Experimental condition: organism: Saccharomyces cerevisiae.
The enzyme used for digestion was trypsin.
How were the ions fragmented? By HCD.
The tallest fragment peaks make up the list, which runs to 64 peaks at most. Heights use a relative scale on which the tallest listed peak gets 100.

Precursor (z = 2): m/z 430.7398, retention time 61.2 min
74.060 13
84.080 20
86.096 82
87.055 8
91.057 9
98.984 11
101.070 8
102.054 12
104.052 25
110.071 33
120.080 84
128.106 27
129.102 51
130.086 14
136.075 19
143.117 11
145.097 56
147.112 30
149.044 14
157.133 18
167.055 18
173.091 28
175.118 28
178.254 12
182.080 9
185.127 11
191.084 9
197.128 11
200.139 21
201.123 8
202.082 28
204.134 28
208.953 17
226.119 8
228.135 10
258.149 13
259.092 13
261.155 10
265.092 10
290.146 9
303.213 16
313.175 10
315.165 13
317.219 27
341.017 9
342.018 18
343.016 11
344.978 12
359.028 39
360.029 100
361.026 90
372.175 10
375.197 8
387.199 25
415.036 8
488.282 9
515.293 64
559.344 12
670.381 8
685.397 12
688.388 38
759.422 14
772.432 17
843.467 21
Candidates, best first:
1. TAEEILGK [99%]
Formula: C37H65N9O14 | Calculated mass: 859.4651 Da | Mass error: -0.1 ppm | Matched intensity: 31% | Cleavages seen: 6 of 7 | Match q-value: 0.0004 | Stretches of unproven order: E4-I5
Ion assignments:
y1 147.112
y2 204.134
y3 317.219
y5 559.344
y6 688.388
y7 759.422
b2 173.091
y1-H2O 129.102
y1-NH3 130.086
y6-H2O 670.381
a1 74.060
a2 145.097
int EEI 372.175
immonium K-NH3 84.080
immonium L/I 86.096
immonium E 102.054